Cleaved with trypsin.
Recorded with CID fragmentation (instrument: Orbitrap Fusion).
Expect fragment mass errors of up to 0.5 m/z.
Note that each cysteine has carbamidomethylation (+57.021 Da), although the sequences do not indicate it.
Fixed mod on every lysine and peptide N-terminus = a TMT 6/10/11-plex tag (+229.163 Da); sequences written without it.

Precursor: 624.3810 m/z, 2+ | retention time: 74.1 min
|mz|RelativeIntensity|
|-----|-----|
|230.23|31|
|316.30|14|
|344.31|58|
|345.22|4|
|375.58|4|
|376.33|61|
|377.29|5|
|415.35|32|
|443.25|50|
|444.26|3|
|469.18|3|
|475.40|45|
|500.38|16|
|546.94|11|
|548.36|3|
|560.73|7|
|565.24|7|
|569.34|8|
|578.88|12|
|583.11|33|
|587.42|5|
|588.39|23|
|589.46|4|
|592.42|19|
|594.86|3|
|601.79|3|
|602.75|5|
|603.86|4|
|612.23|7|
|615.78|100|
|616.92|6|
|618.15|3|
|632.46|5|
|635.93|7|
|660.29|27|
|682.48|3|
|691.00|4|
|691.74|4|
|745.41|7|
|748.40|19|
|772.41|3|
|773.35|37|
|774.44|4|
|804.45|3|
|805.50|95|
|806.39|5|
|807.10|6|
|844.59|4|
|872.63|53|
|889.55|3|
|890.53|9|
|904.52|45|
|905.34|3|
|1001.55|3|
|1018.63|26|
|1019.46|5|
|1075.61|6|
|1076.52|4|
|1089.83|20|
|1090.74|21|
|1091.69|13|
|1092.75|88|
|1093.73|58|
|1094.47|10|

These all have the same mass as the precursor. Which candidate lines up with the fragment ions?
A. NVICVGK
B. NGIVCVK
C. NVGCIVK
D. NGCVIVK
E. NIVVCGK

The answer is C.

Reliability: near certain, 99%
Identified fragments: 316.30 a1; 344.31 b1; 376.33 y1; 377.29 y1 iso1; 415.35 a2; 443.25 b2; 444.26 b2 iso1; 475.40 y2; 500.38 b3; 588.39 y3; 589.46 y3 iso1; 615.78 prec-H2O²⁺; 660.29 b4; 745.41 a5; 748.40 y4; 773.35 b5; 774.44 b5 iso1; 805.50 y5; 806.39 y5 iso1; 872.63 b6; 904.52 y6; 905.34 y6 iso1